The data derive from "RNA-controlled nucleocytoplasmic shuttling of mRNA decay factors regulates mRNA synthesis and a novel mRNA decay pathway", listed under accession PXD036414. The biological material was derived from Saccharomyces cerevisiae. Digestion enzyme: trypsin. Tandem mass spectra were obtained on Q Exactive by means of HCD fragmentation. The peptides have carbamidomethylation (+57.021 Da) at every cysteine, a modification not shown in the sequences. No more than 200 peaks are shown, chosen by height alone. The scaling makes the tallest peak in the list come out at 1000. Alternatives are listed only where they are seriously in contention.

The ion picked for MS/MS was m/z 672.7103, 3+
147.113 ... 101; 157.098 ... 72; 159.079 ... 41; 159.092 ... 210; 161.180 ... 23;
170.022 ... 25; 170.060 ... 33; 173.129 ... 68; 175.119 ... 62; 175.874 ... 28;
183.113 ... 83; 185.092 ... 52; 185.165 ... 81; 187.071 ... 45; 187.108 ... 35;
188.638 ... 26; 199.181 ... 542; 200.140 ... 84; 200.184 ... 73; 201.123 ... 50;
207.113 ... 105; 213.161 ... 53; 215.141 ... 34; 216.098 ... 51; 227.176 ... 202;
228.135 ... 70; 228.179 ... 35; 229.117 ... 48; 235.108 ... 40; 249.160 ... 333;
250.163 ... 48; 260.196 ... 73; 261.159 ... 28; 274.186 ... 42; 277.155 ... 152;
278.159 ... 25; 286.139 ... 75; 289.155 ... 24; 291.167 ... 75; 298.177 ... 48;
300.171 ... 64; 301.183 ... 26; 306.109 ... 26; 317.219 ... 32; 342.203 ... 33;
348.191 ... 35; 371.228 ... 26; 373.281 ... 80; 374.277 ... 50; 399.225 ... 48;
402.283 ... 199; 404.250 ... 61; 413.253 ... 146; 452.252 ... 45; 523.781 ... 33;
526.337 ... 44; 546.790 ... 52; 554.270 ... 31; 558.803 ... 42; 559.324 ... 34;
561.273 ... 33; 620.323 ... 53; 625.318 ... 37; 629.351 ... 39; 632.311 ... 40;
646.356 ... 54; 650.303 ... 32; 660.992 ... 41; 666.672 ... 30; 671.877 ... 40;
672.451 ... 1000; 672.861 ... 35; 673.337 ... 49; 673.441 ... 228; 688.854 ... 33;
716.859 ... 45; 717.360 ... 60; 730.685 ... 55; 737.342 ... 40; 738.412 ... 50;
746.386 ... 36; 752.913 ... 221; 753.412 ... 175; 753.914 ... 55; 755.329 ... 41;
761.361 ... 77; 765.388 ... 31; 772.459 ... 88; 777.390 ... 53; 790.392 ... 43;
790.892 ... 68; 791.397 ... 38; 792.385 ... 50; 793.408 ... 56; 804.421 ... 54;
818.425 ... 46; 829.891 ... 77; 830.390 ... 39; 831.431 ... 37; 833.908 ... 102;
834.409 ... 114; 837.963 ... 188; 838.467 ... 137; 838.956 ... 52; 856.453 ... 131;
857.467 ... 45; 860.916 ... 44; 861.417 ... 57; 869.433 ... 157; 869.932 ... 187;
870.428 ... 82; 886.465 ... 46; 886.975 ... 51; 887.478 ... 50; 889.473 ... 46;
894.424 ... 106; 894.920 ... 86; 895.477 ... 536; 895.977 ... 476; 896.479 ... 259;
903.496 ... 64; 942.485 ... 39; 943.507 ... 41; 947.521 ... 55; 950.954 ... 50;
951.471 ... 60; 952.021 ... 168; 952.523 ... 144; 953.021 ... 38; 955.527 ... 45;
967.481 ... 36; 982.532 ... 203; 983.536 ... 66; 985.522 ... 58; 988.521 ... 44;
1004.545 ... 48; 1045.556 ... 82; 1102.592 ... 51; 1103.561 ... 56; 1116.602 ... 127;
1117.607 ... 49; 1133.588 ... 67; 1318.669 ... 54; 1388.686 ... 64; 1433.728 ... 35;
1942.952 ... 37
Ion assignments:
| m/z | ion |
|---|---|
| 147.11 | y(1) +K |
| 402.28 | y(3) +VR |
| 646.36 | y(5) +ED |
| 889.47 | y(7) +KD |
| 1045.56 | y(9) +GV |
| 1116.60 | y(10) +A |
| 558.80 | y(10)^2+ |
| 752.91 | y(13)^2+ +FQI |
| 837.96 | y(15)^2+ +GI |
| 895.48 | y(16)^2+ +D |
| 952.02 | y(17)^2+ +L |
| 227.18 | b(2) +IL |
| 342.20 | b(3) +D |
| 399.23 | b(4) +G |
| 857.47 | b(16)^2+ |
| 886.47 | y(16)-H2O^2+ |
| 943.51 | y(17)-NH3^2+ |
| 199.18 | a(2) |
| 371.23 | a(4) |
| 228.14 | int. AGV |
| 286.14 | int. LDG |
| 200.18 | a(2) M+1 |
| 228.18 | b(2) M+1 |
| 753.41 | y(13)^2+ M+1 |
| 753.91 | y(13)^2+ M+2 |
| 838.47 | y(15)^2+ M+1 |
| 886.98 | y(16)-H2O^2+ M+1 |
| 887.48 | y(16)-H2O^2+ M+2 |
| 895.98 | y(16)^2+ M+1 |
| 896.48 | y(16)^2+ M+2 |
| 952.52 | y(17)^2+ M+1 |
| 953.02 | y(17)^2+ M+2 |
| 1117.61 | y(10) M+1 |
Putative IDs:
- ILDGIFQIAGVKDEDVRK 99%
Modified residues: none
Theoretical neutral mass: 2015.1051 Da
Precursor mass error: +1.9 ppm
Explained intensity: 36%
Backbone bonds with an ion: 12 of 17
Protein's organism: Saccharomyces cerevisiae
Residues the ladder does not order: F6-I8, G10-V11, K12-D13, E14-D15